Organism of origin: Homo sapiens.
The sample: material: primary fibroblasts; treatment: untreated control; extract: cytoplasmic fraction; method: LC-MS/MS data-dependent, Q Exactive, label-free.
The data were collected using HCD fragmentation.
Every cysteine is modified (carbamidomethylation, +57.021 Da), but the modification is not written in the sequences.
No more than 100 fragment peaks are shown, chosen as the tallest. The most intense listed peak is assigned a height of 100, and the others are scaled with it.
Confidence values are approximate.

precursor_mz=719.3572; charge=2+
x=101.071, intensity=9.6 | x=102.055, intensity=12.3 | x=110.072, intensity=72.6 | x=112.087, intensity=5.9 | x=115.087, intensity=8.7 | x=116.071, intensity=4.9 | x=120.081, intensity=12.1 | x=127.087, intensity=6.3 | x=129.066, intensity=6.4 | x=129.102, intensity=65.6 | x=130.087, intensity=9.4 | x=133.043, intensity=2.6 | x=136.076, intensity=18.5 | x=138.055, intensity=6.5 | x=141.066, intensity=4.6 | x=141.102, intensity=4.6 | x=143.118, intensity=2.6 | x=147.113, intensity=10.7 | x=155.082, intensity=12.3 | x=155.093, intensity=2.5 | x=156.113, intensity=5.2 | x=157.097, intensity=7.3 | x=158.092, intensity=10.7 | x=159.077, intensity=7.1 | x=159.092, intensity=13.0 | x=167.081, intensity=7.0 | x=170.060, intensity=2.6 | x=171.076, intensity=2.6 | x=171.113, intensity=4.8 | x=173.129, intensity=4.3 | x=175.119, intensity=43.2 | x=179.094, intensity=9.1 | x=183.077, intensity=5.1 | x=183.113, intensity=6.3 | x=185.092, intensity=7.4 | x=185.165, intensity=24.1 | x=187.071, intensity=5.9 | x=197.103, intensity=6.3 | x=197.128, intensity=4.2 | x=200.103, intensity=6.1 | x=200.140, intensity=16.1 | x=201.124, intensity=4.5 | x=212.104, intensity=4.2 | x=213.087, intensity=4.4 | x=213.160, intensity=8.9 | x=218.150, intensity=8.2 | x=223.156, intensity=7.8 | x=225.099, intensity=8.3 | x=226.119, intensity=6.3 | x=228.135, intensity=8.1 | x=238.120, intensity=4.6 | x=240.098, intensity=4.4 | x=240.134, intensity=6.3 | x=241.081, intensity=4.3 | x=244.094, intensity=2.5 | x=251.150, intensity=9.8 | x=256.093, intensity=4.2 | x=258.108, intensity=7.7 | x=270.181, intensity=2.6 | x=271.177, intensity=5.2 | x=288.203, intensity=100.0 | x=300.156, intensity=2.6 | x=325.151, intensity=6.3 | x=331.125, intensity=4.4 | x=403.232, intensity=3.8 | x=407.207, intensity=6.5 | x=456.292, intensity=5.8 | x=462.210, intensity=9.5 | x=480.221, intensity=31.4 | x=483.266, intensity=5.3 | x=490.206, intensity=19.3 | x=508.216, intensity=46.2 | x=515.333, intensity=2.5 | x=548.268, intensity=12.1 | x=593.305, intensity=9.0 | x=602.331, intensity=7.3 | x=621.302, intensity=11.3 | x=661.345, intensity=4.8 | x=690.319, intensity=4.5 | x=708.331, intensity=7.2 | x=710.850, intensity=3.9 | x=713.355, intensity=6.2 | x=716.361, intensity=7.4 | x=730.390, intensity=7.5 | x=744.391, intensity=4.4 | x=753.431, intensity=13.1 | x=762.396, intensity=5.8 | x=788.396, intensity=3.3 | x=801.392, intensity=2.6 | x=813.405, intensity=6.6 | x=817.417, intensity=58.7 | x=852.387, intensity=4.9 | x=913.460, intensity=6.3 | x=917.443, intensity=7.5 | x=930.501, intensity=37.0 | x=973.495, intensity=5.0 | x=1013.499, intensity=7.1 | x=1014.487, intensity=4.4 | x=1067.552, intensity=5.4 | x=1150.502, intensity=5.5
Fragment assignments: {"101.07": "Imm-Q", "110.07": "Imm-H", "112.09": "Imm-R-NH3", "141.07": "int AS-H2O", "158.09": "y1-NH3", "159.08": "int AS", "173.13": "int LS-CO", "175.12": "y1", "183.11": "int LS-H2O", "185.09": "a2", "187.07": "int AD", "197.10": "int SH-CO", "200.10": "int QA", "201.12": "int LS", "213.09": "b2", "223.16": "int HL-CO", "225.10": "int SH", "251.15": "int HL", "271.18": "y2-NH3", "288.20": "y2", "300.16": "int ADL", "403.23": "y3", "480.22": "a5", "490.21": "b5-H2O", "508.22": "b5", "593.31": "a6", "602.33": "y5", "621.30": "b6", "690.32": "b7-H2O", "708.33": "b7", "710.85": "p-NH3 2+", "713.36": "y6-NH3", "730.39": "y6", "817.42": "y7", "930.50": "y8", "1067.55": "y9"}
Call: [Gln->pyro-Glu]-QTASHLSQQADLR
ID confidence: 99%
Modified residues: cyclisation to pyroglutamate on the N-terminus | Bonds covered: 9 of 12 | Protein match: Dolichyl-diphosphooligosaccharide--protein glycosyltransferase subunit 2 (RPN2, P04844) | Organism: Homo sapiens | Observed mass: 1436.700 Da